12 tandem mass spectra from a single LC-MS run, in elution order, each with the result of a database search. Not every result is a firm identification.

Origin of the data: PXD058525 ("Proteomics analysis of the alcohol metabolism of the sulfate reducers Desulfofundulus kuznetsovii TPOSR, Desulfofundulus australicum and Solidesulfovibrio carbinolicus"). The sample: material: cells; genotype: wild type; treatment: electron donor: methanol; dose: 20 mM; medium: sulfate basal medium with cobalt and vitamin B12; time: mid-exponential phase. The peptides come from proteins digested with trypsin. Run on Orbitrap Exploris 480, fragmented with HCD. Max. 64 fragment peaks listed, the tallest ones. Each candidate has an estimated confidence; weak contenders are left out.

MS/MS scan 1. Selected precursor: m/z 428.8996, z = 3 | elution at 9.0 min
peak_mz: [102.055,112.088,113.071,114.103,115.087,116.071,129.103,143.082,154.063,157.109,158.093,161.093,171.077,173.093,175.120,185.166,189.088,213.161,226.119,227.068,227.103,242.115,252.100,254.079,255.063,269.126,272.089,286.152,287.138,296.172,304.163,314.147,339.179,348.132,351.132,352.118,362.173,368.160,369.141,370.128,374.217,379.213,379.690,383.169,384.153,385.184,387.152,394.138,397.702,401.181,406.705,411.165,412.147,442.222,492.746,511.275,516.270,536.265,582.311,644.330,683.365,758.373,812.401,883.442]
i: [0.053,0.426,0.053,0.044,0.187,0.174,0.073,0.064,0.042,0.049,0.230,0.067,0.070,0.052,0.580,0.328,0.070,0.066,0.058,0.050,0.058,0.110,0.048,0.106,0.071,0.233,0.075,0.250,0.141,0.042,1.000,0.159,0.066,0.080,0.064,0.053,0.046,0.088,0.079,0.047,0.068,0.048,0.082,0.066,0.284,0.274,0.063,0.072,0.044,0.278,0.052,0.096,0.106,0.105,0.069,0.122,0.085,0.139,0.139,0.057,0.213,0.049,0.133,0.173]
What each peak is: 102.055 -> imm. E | 112.088 -> imm. R-17 | 157.109 -> y1-18 | 158.093 -> y1-17 | 175.120 -> y1 | 185.166 -> a2 | 213.161 -> b2 | 374.217 -> y3 | 397.702 -> y7-18^2 | 406.705 -> y7^2 | 442.222 -> y8^2 | 492.746 -> y9^2 | 511.275 -> y4 | 536.265 -> y10^2 | 582.311 -> y5 | 683.365 -> y6 | 812.401 -> y7 | 883.442 -> y8
ID: LVSTAETAHQAR selected as M+1
Est. probability: 99%
Elemental formula: C53H90N18O19
Explained intensity: 36%

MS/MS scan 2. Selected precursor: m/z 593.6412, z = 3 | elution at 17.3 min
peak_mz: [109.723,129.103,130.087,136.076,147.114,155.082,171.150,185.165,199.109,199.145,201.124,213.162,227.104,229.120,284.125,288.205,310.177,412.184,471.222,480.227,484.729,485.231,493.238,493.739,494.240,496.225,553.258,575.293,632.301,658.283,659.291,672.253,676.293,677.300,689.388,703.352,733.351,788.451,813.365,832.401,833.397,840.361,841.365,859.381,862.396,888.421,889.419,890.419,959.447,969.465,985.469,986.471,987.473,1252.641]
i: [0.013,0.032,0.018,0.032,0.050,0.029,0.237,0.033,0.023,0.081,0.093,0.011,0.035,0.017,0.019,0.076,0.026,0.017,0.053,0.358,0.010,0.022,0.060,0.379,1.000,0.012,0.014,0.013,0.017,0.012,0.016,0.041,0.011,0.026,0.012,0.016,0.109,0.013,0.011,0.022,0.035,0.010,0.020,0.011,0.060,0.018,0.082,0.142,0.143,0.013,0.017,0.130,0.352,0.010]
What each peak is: 129.103 -> y1-18 | 130.087 -> y1-17 | 136.076 -> imm. Y | 147.114 -> y1 | 185.165 -> a2 | 213.162 -> b2 | 689.388 -> y6 | 788.451 -> y7
ID: IVEGQGGDAYVEVEGKK selected as M+1
Est. probability: 70%

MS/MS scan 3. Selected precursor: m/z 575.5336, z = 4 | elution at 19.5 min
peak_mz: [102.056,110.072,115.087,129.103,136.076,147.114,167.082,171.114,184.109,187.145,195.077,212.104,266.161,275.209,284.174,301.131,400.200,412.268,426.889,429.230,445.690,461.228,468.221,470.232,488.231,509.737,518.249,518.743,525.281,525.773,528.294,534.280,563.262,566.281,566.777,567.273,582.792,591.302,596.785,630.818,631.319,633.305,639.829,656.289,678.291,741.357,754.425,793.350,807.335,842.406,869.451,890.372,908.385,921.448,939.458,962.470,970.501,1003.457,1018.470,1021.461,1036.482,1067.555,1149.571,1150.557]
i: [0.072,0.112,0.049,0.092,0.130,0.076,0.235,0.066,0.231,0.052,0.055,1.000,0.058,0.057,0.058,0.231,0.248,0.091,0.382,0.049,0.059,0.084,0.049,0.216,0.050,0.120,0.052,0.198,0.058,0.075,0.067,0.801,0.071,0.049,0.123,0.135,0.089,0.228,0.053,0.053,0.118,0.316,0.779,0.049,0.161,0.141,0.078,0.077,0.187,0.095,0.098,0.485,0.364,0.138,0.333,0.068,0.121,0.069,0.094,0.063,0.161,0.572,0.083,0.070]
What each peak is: none made
ID: not identified

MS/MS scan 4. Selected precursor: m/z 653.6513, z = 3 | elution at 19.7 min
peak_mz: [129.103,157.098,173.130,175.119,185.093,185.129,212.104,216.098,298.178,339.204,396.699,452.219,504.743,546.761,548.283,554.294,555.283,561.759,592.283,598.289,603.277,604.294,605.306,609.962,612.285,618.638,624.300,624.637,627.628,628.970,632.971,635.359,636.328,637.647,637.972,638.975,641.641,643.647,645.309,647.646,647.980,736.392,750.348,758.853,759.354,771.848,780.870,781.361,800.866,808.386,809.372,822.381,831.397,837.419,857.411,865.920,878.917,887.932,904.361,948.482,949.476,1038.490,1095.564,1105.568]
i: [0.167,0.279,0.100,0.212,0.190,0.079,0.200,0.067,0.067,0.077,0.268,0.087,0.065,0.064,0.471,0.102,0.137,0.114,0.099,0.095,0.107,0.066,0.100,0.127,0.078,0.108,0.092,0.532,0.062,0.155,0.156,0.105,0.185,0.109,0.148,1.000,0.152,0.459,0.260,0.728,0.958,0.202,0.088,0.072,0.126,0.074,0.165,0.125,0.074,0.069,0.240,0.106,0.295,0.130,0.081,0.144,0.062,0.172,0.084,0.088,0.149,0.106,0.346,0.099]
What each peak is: 157.098 -> a2 | 175.119 -> y1 | 185.093 -> b2 | 216.098 -> int(TGG) | 298.178 -> b3 | 452.219 -> b9-18^2 | 504.743 -> b10^2 | 561.759 -> b11^2 | 603.277 -> b12-18^2 | 605.306 -> y5-17 | 612.285 -> b12^2 | 624.637 -> y18^3 | 647.646 -> parent-18^3 | 647.980 -> parent-17^3 | 736.392 -> y7 | 771.848 -> y15-18^2 | 780.870 -> y15^2 | 822.381 -> y16-18^2 | 831.397 -> y16^2 | 837.419 -> y8 | 878.917 -> y17-18^2 | 887.932 -> y17^2 | 1038.490 -> y10
ID: SPLTGGIKESNTGGTFAQR with a calcium ion in place of two protons (+37.947 Da) (unlocalised)
Est. probability: 40%

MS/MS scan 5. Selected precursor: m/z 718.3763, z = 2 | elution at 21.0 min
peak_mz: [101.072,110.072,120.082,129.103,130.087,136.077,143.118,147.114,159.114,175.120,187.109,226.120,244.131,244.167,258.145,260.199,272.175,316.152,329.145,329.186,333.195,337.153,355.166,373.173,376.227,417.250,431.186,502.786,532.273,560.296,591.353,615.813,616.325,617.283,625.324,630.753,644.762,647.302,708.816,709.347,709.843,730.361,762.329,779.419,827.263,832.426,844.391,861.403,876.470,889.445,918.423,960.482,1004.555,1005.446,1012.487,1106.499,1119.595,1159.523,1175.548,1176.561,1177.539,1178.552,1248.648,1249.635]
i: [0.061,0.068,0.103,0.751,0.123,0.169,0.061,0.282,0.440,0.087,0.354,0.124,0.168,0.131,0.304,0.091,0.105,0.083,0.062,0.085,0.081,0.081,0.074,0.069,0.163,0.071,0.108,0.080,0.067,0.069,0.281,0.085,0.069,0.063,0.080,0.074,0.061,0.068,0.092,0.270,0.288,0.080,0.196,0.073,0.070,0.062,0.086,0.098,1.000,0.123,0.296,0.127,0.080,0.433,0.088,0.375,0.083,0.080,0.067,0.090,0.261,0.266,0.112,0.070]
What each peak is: 129.103 -> y1-18 | 130.087 -> y1-17 | 136.077 -> imm. Y | 147.114 -> y1 | 159.114 -> a2 | 187.109 -> b2 | 260.199 -> y2 | 316.152 -> b3 | 355.166 -> int(EDK-18) | 373.173 -> int(EDK) | 502.786 -> y9^2 | 560.296 -> y10^2 | 591.353 -> y5 | 615.813 -> y11-18^2 | 617.283 -> int(PGMPAY) | 779.419 -> y7 | 844.391 -> b8 | 876.470 -> y8 | 1004.555 -> y9 | 1012.487 -> b10 | 1119.595 -> y10 | 1175.548 -> b11 | 1176.561 -> b11 M+1 | 1248.648 -> y11
ID: SVEDKPGMPAYLK selected as M+1
Est. probability: 99%
Elemental formula: C64H103N15O20S
Explained intensity: 46%

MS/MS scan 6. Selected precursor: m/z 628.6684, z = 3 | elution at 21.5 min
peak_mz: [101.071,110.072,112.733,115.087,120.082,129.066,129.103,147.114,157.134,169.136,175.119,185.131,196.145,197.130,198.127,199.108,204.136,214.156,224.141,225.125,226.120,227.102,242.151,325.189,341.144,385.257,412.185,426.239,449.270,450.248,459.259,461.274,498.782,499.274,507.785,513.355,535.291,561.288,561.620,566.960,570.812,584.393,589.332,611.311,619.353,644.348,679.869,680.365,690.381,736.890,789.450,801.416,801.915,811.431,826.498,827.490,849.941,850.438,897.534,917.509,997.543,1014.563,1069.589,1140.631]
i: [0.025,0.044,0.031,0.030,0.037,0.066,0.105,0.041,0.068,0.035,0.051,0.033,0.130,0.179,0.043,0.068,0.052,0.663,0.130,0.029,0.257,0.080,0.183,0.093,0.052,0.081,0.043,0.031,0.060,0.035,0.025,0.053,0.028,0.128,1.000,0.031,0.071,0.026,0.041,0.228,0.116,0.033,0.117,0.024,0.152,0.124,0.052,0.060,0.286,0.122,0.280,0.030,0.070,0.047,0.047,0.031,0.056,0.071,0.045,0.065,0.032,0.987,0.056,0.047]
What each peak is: 101.071 -> imm. Q | 120.082 -> imm. F | 157.134 -> a2 | 175.119 -> y1 | 185.131 -> b2 | 385.257 -> y3 | 449.270 -> y9^2 | 513.355 -> y4 | 535.291 -> y11^2 | 566.960 -> y17^3 | 570.812 -> y12^2 | 584.393 -> y5 | 644.348 -> y13^2 | 679.869 -> y14^2 | 680.365 -> y14^2 M+1 | 736.890 -> y15^2 | 801.416 -> y16^2 | 801.915 -> y16^2 M+1 | 826.498 -> y8 | 849.941 -> y17^2 | 850.438 -> y17^2 M+1 | 897.534 -> y9 | 1069.589 -> y11 | 1140.631 -> y12
ID: LAPENAFAGDAGGQAKPLR selected as M+1
Est. probability: 99%
Elemental formula: C82H131N25O26
Explained intensity: 22%

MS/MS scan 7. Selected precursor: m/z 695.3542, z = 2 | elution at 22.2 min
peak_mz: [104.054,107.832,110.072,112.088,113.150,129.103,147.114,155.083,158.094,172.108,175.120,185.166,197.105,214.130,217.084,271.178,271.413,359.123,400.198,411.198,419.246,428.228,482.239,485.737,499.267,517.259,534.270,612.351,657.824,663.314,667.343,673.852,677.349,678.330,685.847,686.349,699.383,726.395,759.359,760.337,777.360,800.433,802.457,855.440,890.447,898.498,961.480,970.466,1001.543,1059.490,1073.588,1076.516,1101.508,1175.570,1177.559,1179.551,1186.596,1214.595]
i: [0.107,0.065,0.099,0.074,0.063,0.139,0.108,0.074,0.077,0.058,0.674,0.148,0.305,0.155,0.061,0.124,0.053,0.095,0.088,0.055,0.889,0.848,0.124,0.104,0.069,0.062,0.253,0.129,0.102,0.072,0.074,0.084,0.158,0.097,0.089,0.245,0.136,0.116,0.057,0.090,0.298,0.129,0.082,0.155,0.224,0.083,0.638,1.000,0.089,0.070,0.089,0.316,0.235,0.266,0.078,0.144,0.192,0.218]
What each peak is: 104.054 -> imm. M | 112.088 -> imm. R-17 | 158.094 -> y1-17 | 175.120 -> y1 | 197.105 -> b2-17 | 214.130 -> b2 | 271.178 -> y2-17 | 359.123 -> int(NED) | 411.198 -> b4-17 | 419.246 -> y3 | 428.228 -> b4 | 482.239 -> b5-17 | 485.737 -> b9^2 | 499.267 -> b5 | 534.270 -> y4 | 612.351 -> b6 | 657.824 -> y11-17^2 | 663.314 -> y5 | 685.847 -> parent-18^2 | 686.349 -> parent-17^2 | 726.395 -> b7 | 759.359 -> y6-18 | 760.337 -> y6-17 | 777.360 -> y6 | 855.440 -> b8 | 890.447 -> y7 | 961.480 -> y8 | 970.466 -> b9 | 1059.490 -> y9-17 | 1076.516 -> y9 | 1101.508 -> b10 | 1175.570 -> y10 | 1186.596 -> a11 | 1214.595 -> b11
ID: GRVDAINEDMLR selected as M+1
Est. probability: 99%
Elemental formula: C56H97N19O20S
Explained intensity: 79%

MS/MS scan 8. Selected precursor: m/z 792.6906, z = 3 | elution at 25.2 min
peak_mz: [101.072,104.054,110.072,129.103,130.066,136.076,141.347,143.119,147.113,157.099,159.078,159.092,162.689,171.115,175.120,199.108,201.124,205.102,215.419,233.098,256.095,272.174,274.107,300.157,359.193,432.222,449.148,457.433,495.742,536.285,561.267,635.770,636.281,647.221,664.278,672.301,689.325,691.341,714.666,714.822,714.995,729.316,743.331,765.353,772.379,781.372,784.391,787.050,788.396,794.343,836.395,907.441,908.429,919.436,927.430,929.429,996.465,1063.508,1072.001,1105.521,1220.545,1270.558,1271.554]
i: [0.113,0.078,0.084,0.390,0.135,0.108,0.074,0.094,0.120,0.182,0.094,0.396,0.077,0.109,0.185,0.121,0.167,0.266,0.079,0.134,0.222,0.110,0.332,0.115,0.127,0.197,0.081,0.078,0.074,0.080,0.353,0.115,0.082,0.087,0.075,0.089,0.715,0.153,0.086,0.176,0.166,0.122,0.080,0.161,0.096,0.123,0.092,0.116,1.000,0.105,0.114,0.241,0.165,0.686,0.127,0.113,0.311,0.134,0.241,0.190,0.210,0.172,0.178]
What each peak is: 101.072 -> imm. Q | 104.054 -> imm. M | 110.072 -> imm. H | 143.119 -> a2 | 159.092 -> imm. W | 171.115 -> b2 | 175.120 -> y1 | 300.157 -> b3 | 432.222 -> y3 | 449.148 -> int(M(+15.99)DW) | 495.742 -> b10-18^2 | 536.285 -> b5 | 561.267 -> y4 | 635.770 -> b12^2 | 672.301 -> y5-17 | 689.325 -> y5 | 788.396 -> y6 | 794.343 -> b14^2 | 836.395 -> b8 | 907.441 -> b9 | 919.436 -> y7 | 1105.521 -> y8 | 1220.545 -> y9 | 1270.558 -> b12 | 1271.554 -> b12 M+1
ID: IGEVHDGQATM(+15.99)DWMVQEQER selected as M+1
Est. probability: 99%
Elemental formula: C98H151N29O36S2
Explained intensity: 51%

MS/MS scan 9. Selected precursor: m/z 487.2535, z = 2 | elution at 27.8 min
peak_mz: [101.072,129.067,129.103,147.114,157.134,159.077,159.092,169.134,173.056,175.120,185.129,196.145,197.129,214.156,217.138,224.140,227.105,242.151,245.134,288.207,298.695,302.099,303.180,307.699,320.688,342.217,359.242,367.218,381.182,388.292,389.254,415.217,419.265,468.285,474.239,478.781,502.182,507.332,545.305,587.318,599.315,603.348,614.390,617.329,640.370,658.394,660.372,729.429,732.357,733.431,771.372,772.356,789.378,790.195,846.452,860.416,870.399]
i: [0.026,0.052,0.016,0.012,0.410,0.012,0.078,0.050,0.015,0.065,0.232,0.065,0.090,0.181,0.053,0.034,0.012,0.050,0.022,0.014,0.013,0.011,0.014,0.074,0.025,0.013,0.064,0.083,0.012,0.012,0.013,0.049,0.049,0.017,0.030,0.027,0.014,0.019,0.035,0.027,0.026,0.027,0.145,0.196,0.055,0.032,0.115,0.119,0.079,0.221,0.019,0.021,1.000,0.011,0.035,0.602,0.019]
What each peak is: 101.072 -> int(AG-28) | 129.067 -> int(AG) | 157.134 -> a2 | 173.056 -> int(GD) | 175.120 -> y1 | 185.129 -> b2 | 214.156 -> a3 | 224.140 -> b3-18 | 242.151 -> b3 | 288.207 -> y2 | 302.099 -> int(GDE) | 342.217 -> y3-17 | 359.242 -> y3 | 599.315 -> y5-18 | 617.329 -> y5 | 732.357 -> y6 | 771.372 -> y7-18 | 772.356 -> y7-17 | 789.378 -> y7 | 860.416 -> y8
ID: LAGDEEALR
Est. probability: 99%
Elemental formula: C40H68N12O16
Precursor error: +4.9 ppm
Explained intensity: 65%

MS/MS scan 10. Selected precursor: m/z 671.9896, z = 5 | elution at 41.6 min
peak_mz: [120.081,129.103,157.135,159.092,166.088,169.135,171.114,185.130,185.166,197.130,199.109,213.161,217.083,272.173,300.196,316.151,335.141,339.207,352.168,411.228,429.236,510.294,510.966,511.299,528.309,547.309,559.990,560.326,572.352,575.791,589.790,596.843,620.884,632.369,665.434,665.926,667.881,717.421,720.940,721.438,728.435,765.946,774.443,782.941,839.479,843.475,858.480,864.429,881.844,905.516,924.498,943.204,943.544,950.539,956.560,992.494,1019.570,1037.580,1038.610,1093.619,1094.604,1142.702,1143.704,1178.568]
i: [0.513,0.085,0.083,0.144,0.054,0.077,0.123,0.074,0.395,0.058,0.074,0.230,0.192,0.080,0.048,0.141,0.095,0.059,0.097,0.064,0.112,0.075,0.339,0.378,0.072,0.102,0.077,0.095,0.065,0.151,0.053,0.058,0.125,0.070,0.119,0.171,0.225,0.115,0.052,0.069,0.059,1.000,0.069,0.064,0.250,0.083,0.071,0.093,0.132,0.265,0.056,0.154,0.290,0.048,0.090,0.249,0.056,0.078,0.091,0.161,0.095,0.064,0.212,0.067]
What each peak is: 120.081 -> imm. F | 157.135 -> int(LA-28) | 169.135 -> int(PV-28) | 171.114 -> int(AV) | 185.130 -> int(LA) | 185.166 -> a2 | 197.130 -> int(PV) | 213.161 -> b2 | 217.083 -> int(SE) | 272.173 -> y2 | 300.196 -> b3 | 316.151 -> int(SEV) | 339.207 -> int(PVAA) | 411.228 -> b4-18 | 429.236 -> b4 | 510.294 -> b5-18 | 510.966 -> y14^3 | 511.299 -> b10-17^2 | 528.309 -> b5 | 547.309 -> y9^2 | 559.990 -> y15^3 | 560.326 -> y15^3 M+1 | 596.843 -> y10^2 | 632.369 -> y11^2 | 667.881 -> y12^2 | 717.421 -> y13^2 | 728.435 -> y6 | 765.946 -> y14^2 | 774.443 -> b15-17^2 | 782.941 -> b15^2 | 839.479 -> b16^2 | 843.475 -> y7 | 881.844 -> y24^3 | 905.516 -> y25^3 | 943.204 -> y26^3 | 943.544 -> y26^3 M+1 | 956.560 -> y8 | 1037.580 -> b20-18^2 | 1093.619 -> y9
ID: VLSEVLAAVRPVDQSLFPVAAVHLDNLTKPR selected as M+1
Est. probability: 99%
Elemental formula: C152H252N42O43
Explained intensity: 73%

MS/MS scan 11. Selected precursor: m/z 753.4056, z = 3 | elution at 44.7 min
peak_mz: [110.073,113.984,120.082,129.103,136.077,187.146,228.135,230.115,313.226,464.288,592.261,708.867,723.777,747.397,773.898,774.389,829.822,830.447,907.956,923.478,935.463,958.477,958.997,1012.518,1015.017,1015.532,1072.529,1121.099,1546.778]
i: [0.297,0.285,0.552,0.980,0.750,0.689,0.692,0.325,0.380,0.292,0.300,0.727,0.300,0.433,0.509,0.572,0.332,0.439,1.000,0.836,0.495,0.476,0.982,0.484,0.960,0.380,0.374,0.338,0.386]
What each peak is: 120.082 -> imm. F | 129.103 -> y1-18 | 228.135 -> b3 | 464.288 -> y4 | 747.397 -> parent-17^3 | 773.898 -> y13^2 | 774.389 -> b15-18^2 | 830.447 -> y14^2 | 923.478 -> y16^2 | 958.997 -> y17^2 | 1015.532 -> y18^2 | 1546.778 -> y13
ID: LGGLAADLPEGWKEQVEAFVK selected as M+1
Est. probability: 90%
Elemental formula: C104H161N25O31
Explained intensity: 45%

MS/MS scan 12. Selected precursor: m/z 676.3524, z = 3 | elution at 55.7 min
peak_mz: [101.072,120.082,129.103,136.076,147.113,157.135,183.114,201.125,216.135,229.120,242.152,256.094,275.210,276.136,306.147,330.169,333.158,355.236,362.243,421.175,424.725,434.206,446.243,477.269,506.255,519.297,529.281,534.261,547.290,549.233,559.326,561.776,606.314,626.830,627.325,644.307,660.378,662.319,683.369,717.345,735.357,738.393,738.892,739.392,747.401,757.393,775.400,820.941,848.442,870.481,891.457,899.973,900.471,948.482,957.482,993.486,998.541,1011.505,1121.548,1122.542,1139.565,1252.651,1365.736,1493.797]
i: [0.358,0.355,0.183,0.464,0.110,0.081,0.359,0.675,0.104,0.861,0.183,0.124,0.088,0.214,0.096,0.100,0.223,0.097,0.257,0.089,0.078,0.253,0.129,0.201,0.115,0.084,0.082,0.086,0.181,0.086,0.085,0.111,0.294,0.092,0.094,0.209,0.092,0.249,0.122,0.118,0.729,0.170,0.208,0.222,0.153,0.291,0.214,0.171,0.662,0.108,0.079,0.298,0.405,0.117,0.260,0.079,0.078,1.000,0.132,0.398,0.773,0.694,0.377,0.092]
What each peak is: 101.072 -> imm. Q | 120.082 -> imm. F | 129.103 -> y1-18 | 136.076 -> imm. Y | 147.113 -> y1 | 201.125 -> a2 | 216.135 -> int(SK) | 229.120 -> b2 | 242.152 -> int(QL) | 275.210 -> y2 | 276.136 -> int(FQ) | 306.147 -> int(TGF) | 330.169 -> b3 | 333.158 -> int(GFQ) | 355.236 -> int(QLL) | 362.243 -> y3 | 421.175 -> int(DTGF) | 424.725 -> y7^2 | 434.206 -> int(TGFQ) | 446.243 -> int(GFQL) | 477.269 -> y4 | 506.255 -> y8^2 | 534.261 -> b5 | 561.776 -> y9-17^2 | 606.314 -> y5 | 626.830 -> y10^2 | 644.307 -> b6-18 | 662.319 -> b6 | 683.369 -> y11^2 | 717.345 -> y6-18 | 735.357 -> y6 | 738.393 -> y12-18^2 | 738.892 -> y12-17^2 | 739.392 -> y12-17^2 M+1 | 747.401 -> y12^2 | 757.393 -> b7-18 | 775.400 -> b7 | 820.941 -> y13^2 | 848.442 -> y7 | 870.481 -> b8-18 | 891.457 -> y15-17^2 | 899.973 -> y15^2 | 900.471 -> y15^2 M+1 | 948.482 -> y16-18^2 | 957.482 -> y16^2 | 993.486 -> y8-18 | 998.541 -> b9-18 | 1011.505 -> y8 | 1121.548 -> y9-18 | 1122.542 -> y9-17 | 1139.565 -> y9 | 1252.651 -> y10 | 1365.736 -> y11 | 1493.797 -> y12
ID: LDTGFQLLQYLEEDSKK
Est. probability: 99%
Elemental formula: C91H143N21O31
Precursor error: +4.7 ppm
Explained intensity: 92%